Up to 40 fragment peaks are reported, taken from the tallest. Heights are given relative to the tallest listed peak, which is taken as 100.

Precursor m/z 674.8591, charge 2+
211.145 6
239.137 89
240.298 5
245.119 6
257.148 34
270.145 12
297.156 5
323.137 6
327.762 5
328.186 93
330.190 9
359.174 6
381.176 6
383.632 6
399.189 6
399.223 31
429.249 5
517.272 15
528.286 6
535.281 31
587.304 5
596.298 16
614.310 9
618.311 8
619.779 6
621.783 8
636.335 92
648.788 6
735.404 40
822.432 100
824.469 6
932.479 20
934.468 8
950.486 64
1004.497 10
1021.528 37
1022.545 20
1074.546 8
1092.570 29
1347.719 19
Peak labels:
ion	m/z
y5	535.28
y6	636.34
y7	735.40
y8	822.43
y9	950.49
y10	1021.53
y11	1092.57
b2	257.15
b3	328.19
b4	399.22
b6	614.31
y5-H2O	517.27
y6-H2O	618.31
y9-H2O	932.48
y10-NH3	1004.50
y11-H2O	1074.55
b2-H2O	239.14
b6-H2O	596.30
Call: (+42.01)-TIAAQSVTTATSR, probability 0.99
PTMs: acetylation on the N-terminus
Monoisotopic mass: 1347.6994 Da
Precursor mass error: +3.1 ppm
Intensity explained: 81%
Bond coverage: 7 of 12
Protein match: Cation pump-linked membrane protein fixH (fixH, A0A0H3C9G3)
Position in protein: 2-14
Protein's organism: Caulobacter vibrioides

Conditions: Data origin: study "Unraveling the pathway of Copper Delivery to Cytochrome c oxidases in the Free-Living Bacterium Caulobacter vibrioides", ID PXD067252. Sample from Caulobacter vibrioides NA1000. Sample conditions: strain: NA1000; material: whole cells. The peptides result from digestion with trypsin. The experiment used timsTOF Pro as its mass spectrometer.